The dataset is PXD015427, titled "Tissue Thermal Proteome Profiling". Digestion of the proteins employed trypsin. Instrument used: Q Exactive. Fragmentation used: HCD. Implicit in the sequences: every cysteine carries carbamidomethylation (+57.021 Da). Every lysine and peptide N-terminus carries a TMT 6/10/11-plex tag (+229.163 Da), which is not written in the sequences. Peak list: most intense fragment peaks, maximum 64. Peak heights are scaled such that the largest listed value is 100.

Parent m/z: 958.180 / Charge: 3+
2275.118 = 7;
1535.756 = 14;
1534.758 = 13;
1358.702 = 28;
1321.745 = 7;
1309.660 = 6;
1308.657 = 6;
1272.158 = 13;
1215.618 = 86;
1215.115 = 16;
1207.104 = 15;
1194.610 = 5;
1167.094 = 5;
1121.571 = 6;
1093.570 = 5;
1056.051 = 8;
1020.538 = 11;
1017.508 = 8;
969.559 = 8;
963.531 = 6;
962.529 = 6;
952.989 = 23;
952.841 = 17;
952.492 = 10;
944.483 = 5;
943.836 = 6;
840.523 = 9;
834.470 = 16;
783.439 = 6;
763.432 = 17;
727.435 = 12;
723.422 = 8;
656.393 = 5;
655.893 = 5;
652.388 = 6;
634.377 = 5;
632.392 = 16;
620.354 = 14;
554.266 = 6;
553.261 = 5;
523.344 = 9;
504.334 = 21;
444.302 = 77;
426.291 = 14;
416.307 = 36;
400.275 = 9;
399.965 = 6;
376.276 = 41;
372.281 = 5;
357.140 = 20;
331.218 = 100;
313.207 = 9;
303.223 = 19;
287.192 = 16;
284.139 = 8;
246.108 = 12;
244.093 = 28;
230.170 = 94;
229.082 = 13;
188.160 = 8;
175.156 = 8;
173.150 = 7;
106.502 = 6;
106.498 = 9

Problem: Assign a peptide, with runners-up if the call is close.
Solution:
#1 TIPWLENRVPENTMQAMQQK (0.99)

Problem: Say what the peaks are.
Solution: 376.276 [y1 +K], 504.334 [y2 +Q], 632.392 [y3 +Q], 763.432 [y4 +M], 834.470 [y5 +A], 962.529 [y6 +Q], 1093.570 [y7 +M], 1194.610 [y8 +T], 1308.657 [y9 +N], 1534.758 [y11 +PE], 952.492 [y14^2+ +NRV], 1215.115 [y18^2+], 331.218 [b1 +T], 444.302 [b2 +I], 727.435 [b4 +PW], 840.523 [b5 +L], 969.559 [b6 +E], 620.354 [b8^2+ +NR], 426.291 [b2-18], 523.344 [b3-18], 1321.745 [b9-17], 303.223 [a1], 416.307 [a2], 244.093 [internal-EN], 284.139 [internal-PW], 230.170 [cleaved tag], 952.989 [y14^2+ isotope], 963.531 [y6 isotope], 1309.660 [y9 isotope], 1535.756 [y11 isotope]

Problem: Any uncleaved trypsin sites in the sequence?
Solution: Yes; the enzyme missed 1, after R8.

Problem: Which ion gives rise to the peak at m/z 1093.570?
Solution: The peak at m/z 1093.570 is the ion y7, which here means the last 7 residues (MQAMQQK), charge 1+.

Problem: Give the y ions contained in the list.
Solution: y1, y2, y3, y4, y5, y6, y7, y8, y9, y11, y14 and y18.

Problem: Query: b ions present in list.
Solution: b1, b2, b4, b5, b6 and b8.